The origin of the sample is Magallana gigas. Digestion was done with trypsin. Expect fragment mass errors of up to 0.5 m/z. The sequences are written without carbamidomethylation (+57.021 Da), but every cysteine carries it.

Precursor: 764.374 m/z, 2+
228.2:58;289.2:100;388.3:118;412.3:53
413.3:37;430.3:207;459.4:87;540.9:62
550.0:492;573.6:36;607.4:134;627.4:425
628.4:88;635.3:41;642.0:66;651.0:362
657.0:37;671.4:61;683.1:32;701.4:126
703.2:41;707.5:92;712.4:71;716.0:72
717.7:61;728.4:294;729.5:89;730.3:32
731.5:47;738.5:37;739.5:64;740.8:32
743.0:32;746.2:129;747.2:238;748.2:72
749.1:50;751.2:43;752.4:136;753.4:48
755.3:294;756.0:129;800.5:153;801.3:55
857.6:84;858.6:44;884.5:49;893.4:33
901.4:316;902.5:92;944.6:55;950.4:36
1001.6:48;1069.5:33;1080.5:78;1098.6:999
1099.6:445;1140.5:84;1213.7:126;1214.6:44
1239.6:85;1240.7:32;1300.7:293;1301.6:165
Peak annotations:
  289.2 y2 +NR
  388.3 y3 +V
  459.4 y4 +A
  627.4 y6 +PA
  728.4 y7 +T
  857.6 y8 +E
  944.6 y9 +S
  1001.6 y10 +G
  1098.6 y11 +P
  550.0 y11 2+
  1213.7 y12 +D
  607.4 y12 2+
  1300.7 y13 +S
  651.0 y13 2+
  707.5 y14 2+ +I
  228.2 b2 +NI
  430.3 b4 +SD
  671.4 b7 +PGS
  800.5 b8 +E
  901.4 b9 +T
  1069.5 b11 +PA
  1140.5 b12 +A
  1239.6 b13 +V
  1080.5 y11-H2O
  412.3 b4-H2O
  884.5 b9-NH3
  755.3 p-H2O 2+
  628.4 y6 isotope
  729.5 y7 isotope
  801.3 b8 isotope
  858.6 y8 isotope
  902.5 b9 isotope
  1099.6 y11 isotope
  1214.6 y12 isotope
  1240.7 b13 isotope
  1301.6 y13 isotope
Top candidate: NISDPGSETPAAVNR
Posterior probability: 99%
Modifications: none
Calculated monoisotopic mass: 1526.7325 Da
Explained intensity: 77%
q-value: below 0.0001
Neutral mass: 1526.733 Da